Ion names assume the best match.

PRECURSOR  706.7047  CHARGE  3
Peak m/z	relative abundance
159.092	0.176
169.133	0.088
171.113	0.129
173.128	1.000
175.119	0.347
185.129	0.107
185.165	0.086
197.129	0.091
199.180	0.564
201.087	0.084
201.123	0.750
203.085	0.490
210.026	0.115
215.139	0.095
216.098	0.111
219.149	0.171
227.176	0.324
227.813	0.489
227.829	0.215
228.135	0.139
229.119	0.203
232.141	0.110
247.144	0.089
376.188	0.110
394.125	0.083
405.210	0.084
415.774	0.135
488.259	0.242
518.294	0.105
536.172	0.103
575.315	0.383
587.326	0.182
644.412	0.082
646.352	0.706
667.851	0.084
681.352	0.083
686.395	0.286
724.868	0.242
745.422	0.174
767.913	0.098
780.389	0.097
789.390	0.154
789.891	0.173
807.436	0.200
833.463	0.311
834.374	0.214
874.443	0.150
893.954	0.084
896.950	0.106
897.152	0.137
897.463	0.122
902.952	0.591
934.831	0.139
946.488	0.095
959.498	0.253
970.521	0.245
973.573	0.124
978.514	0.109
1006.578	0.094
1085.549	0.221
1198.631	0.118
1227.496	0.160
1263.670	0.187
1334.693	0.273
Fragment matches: {"173.128": "a2", "201.123": "b2", "902.952": "y16++", "175.119": "y1", "833.463": "y7", "686.395": "y6", "959.498": "y17++", "970.521": "y8", "724.868": "y12++", "488.259": "y4", "1085.549": "y9", "587.326": "y5", "789.891": "y13++ M+1", "789.390": "y13++", "874.443": "y15++", "228.135": "internal LGG", "1198.631": "y10", "780.389": "y13-H2O++", "893.954": "y16-H2O++", "681.352": "y11++"}
Candidate: SLLGGLESYLDHFVVGQQR - 99%
Elemental formula: C95H148N26O29 | Calculated monoisotopic mass: 2117.0906 Da | Explained intensity: 42% | Measured neutral mass: 2117.092 Da
Looks chimeric with: M(+15.99)IVMDDIYDDFVAGITER/3 at m/z 706.99, with y3 405.210, y4 518.294, y5 575.315, y6 646.352, y7 745.422, b7 834.374, b10 1227.496

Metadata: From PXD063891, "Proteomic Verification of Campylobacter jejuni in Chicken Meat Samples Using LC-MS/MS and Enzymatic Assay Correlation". The sample: material: bacterial colonies isolated from retail chicken meat; medium: selective agar, microaerobic, 37 °C; extract: whole-cell lysate, in-gel trypsin digest. The enzyme used for digestion was trypsin. Tandem mass spectra were obtained on Orbitrap Exploris 240.